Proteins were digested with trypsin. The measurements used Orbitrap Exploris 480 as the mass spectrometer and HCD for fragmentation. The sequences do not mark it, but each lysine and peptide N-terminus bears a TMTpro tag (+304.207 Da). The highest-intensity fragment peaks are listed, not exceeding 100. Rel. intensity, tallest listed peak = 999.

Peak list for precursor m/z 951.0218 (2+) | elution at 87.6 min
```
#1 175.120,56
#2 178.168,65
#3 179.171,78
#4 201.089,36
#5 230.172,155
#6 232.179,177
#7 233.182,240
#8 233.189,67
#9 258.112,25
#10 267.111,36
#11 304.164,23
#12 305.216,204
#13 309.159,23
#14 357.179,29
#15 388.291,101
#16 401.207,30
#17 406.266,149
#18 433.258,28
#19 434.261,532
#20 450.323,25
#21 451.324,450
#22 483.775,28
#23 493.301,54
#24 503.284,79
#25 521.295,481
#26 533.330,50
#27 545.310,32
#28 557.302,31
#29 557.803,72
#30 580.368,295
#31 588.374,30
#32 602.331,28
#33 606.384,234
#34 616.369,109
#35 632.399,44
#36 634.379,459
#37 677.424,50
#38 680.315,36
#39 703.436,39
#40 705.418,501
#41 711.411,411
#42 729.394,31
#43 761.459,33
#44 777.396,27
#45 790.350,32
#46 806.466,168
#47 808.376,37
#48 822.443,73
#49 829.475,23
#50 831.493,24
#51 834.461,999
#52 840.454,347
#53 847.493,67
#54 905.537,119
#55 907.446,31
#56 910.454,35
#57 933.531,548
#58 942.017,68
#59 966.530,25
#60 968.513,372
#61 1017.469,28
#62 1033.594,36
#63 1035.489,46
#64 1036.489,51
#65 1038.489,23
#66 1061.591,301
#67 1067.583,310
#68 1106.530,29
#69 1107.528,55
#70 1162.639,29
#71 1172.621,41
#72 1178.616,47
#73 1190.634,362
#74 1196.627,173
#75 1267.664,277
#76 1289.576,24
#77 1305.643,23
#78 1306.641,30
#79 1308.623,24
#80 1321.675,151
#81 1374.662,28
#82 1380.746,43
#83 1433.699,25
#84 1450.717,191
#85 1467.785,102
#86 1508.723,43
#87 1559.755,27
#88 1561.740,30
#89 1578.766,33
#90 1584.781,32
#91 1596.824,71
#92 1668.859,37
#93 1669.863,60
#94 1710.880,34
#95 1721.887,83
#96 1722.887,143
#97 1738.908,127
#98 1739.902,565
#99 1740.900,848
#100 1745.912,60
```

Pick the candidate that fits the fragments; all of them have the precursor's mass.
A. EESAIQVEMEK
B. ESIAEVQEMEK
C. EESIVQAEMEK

Candidate B: ESIAEVQEMEK.

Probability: 99%
Peak identities: 201.089 int AE; 258.112 int QE; 305.216 intact tag; 357.179 int EVQ; 401.207 int SIAE; 406.266 a1; 434.261 b1; 451.324 y1; 493.301 a2; 503.284 b2-H2O; 521.295 b2; 580.368 y2; 606.384 a3; 616.369 b3-H2O; 634.379 b3; 677.424 a4; 705.418 b4; 711.411 y3; 806.466 a5; 822.443 y4-H2O; 834.461 b5; 840.454 y4; 905.537 a6; 933.531 b6; 942.017 precursor-H2O 2+; 968.513 y5; 1033.594 a7; 1061.591 b7; 1067.583 y6; 1162.639 a8; 1172.621 b8-H2O; 1178.616 y7-H2O; 1190.634 b8; 1196.627 y7; 1267.664 y8; 1321.675 b9; 1380.746 y9; 1433.699 b10-NH3; 1450.717 b10; 1467.785 y10
Probably mixed in: EVVAGSHELGQDYEHVTM[+15.9949]LQER (3+, m/z 949.81): 175.120 y1; 304.164 y2; 533.330 b2; 545.310 y4; 632.399 b3; 703.436 b4; 847.493 b6